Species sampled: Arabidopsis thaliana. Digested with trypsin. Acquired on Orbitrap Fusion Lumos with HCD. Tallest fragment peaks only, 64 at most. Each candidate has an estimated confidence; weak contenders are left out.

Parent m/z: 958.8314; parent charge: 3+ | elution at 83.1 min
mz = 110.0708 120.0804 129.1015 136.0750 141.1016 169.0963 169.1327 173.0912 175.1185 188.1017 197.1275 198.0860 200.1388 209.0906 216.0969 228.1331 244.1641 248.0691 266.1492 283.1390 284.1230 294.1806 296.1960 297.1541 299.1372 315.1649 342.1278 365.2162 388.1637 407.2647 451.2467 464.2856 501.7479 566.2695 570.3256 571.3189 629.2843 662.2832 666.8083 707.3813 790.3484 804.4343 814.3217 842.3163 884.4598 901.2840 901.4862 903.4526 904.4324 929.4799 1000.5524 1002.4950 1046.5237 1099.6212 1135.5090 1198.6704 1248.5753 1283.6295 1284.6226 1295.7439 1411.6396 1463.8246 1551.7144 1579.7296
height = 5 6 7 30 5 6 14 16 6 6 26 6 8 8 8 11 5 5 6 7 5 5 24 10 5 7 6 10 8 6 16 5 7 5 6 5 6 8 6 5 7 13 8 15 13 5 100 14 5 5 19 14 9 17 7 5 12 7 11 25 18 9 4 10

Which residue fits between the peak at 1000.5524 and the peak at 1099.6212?
The interval measures 99.0688 and matches valine (V), residue mass 99.0684.

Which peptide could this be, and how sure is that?
SC[Carbamidomethyl]QNSQHPPVLYPAPVVVPPAYLQGR
Confidence: very high, 99%

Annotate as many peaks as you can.
110.0708: Imm-H; 136.0750: Imm-Y; 141.1016: int(PA-CO); 169.0963: int(PA); 169.1327: int(PV-CO); 175.1185: y1+; 188.1017: int(SQ-CO); 197.1275: int(PV); 198.0860: int(SQ-H2O); 216.0969: int(SQ); 248.0691: b2+; 266.1492: int(PAP); 294.1806: int(PPV); 296.1960: int(PVV); 365.2162: int(PAPV); 407.2647: int(PPVL); 451.2467: y8++; 464.2856: int(PAPVV); 570.3256: int(PPVLY); 707.3813: y6+; 804.4343: y7+; 814.3217: a7+; 842.3163: b7+; 884.4598: y8-NH3+; 901.4862: y8+; 1000.5524: y9+; 1099.6212: y10+; 1248.5753: b11+; 1295.7439: y12+; 1411.6396: b12+; 1463.8246: y14+; 1579.7296: b14+

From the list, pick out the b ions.
b2, b7, b11, b12 and b14.

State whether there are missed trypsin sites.
No missed cleavages.

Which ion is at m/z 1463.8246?
Peak m/z 1463.8246 -> y14+: the last 14 residues (PAPVVVPPAYLQGR), charge 1+.